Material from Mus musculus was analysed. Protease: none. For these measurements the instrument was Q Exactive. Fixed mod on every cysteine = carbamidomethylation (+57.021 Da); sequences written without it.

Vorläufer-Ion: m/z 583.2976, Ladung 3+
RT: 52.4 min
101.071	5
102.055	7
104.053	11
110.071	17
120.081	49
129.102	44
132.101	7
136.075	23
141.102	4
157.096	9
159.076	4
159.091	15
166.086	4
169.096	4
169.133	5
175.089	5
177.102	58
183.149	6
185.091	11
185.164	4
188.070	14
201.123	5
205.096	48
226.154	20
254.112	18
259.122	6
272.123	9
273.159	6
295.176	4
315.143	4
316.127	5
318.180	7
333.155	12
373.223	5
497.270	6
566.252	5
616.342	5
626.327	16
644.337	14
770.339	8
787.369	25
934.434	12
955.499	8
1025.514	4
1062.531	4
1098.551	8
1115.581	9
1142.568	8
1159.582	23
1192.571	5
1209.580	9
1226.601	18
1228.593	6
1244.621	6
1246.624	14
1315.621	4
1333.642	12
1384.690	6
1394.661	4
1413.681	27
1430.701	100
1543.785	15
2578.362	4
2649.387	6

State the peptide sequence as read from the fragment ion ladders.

Precursor m/z 583.2976, charge 3+, neutral mass 1746.871 Da.

Beginning at water plus a proton (19.018), read the y ions from the C-terminus:
y2 333.155: +314.137 = a gap that could be Q + W
y? 787.369: +454.214 = an unassigned stretch
y? 934.434: +147.065 = F
y? 1062.531: +128.097 = K
y? 1159.582: +97.051 = P
y? 1246.624: +87.042 = S
y? 1333.642: +87.018 = S
y? 1430.701: +97.059 = P
Step from the final y ion to the whole peptide (MH+): 317.18 = an unassigned stretch

The b ladder begins at 1.007 (a proton) and is read from the N-terminus:
b2 205.096: +204.089 = a gap that could be F + G
b3 318.180: +113.084 = L/I
b? 1543.785: +1225.605 = an unassigned stretch
Difference between MH+ less water and the last b ion: 186.08 = W

Joining the ladders at b 1543.785 and y 333.155: 128.05 = Q

Together the steps give [204.089 Da]LPSSPKF[454.214 Da]QW, with each open stretch written as its mass. Mass does not tell L from I, so L stands for either.

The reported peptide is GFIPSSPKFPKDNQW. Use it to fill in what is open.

204.089: GF, 204.090 by calculation
454.214: PKDN, 454.218 by calculation
Whole peptide: calculated 1746.873 Da, measured 1746.871.

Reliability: near certain
Peak labels: 1430.701 y12 | 177.102 a2 | 120.081 imm. F | 205.096 b2 | 1413.681 y12-NH3 | 787.369 y6 | 1159.582 y9 | 226.154 internal-PK | 254.112 internal-PSS-H2O | 1543.785 b14 | 159.091 imm. W | 644.337 internal-PSSPKF | 1246.624 y10 | 1333.642 y11 | 333.155 y2 | 934.434 y7 | 185.091 internal-PS | 157.096 internal-PS-CO | 272.123 internal-PSS | 770.339 y6-NH3 | 1142.568 y9-NH3 | 318.180 b3 | 497.270 internal-PSSPK | 1228.593 y10-H2O | 101.071 imm. Q | 316.127 y2-NH3 | 373.223 internal-PKF | 315.143 y2-H2O | 1062.531 y8